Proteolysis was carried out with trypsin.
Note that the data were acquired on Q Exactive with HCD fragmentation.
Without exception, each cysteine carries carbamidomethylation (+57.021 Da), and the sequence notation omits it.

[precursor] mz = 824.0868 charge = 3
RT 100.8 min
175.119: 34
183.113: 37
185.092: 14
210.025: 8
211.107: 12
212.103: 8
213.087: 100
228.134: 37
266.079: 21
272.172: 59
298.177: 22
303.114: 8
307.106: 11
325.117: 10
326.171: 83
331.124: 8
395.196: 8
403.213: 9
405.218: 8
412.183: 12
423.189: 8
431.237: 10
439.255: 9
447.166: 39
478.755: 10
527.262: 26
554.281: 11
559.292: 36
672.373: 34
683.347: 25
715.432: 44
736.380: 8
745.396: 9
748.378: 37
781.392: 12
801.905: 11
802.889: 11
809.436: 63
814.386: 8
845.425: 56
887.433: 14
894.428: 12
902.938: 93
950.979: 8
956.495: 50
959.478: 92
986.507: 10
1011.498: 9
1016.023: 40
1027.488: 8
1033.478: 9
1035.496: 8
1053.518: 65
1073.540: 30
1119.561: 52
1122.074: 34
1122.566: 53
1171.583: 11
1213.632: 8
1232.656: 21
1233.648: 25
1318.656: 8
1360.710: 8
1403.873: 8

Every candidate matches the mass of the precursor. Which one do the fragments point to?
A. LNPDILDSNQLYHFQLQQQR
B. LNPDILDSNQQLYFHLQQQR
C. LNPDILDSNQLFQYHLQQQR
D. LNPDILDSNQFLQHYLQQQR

Candidate B. Match counts for b and y ions: 14 for A, 19 for B, 16 for C and 15 for D.

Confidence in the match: 99%
Explained peaks:
| m/z | ion |
|---|---|
| 175.119 | y1 |
| 185.092 | internal PD-CO |
| 211.107 | b2-NH3 |
| 212.103 | internal NP |
| 213.087 | internal PD |
| 228.134 | b2 |
| 326.171 | internal PDI |
| 405.218 | y6²⁺ |
| 423.189 | b4-NH3 |
| 431.237 | y3 |
| 439.255 | internal PDIL |
| 478.755 | y7²⁺ |
| 554.281 | internal PDILD |
| 559.292 | y4 |
| 672.373 | y5 |
| 736.380 | y11-NH3²⁺ |
| 748.378 | y18³⁺ |
| 801.905 | y12²⁺ |
| 809.436 | y6 |
| 845.425 | y13²⁺ |
| 894.428 | y14-NH3²⁺ |
| 902.938 | y14²⁺ |
| 950.979 | y15-NH3²⁺ |
| 956.495 | y7 |
| 959.478 | y15²⁺ |
| 1011.498 | b17-H2O²⁺ |
| 1016.023 | y16²⁺ |
| 1073.540 | y17²⁺ |
| 1119.561 | y8 |
| 1122.074 | y18²⁺ |
| 1122.566 | y18²⁺ 13C |
| 1232.656 | y9 |
| 1360.710 | y10 |